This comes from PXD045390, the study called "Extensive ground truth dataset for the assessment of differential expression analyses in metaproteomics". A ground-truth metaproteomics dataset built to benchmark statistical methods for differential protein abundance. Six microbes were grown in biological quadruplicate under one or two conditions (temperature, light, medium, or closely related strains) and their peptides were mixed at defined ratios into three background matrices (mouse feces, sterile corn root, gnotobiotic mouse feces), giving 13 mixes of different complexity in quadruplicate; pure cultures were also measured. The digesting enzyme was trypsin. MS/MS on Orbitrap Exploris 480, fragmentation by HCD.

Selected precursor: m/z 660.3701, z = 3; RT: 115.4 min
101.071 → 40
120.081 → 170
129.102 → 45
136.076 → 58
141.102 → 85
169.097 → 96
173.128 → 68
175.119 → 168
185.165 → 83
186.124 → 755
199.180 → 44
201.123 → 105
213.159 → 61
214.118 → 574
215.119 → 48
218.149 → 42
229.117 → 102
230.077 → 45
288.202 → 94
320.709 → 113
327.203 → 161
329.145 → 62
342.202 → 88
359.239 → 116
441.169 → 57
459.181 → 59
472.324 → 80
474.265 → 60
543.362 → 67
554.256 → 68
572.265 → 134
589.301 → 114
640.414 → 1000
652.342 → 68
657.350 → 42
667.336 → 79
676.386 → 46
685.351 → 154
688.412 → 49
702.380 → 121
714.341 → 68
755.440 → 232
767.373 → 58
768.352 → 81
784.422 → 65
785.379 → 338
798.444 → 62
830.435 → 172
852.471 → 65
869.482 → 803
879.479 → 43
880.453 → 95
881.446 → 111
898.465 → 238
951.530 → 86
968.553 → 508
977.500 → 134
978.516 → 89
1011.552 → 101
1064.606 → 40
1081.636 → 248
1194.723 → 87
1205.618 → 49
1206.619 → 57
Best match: NVISGEGGALLVNDPALALR, 0.99
Modified residues: none; Theoretical neutral mass: 1978.0847 Da; Cleavages seen: 14 of 19; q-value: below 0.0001; Order not shown by the fragments: N1-V2, S4-G8
Peaks accounted for:
175.12,y1
288.20,y2
359.24,y3
472.32,y4
543.36,y5
640.41,y6
320.71,y6++
755.44,y7
869.48,y8
968.55,y9
1081.64,y10
1194.72,y11
214.12,b2
327.20,b3
714.34,b8
785.38,b9
898.47,b10
1011.55,b11
951.53,y9-NH3
1064.61,y10-NH3
767.37,b9-H2O
768.35,b9-NH3
880.45,b10-H2O
186.12,a2
141.10,internal PA-CO
169.10,internal PA
173.13,internal IS-CO
185.17,internal VI-CO
201.12,internal IS
213.16,internal VI
230.08,internal ND
329.15,internal VND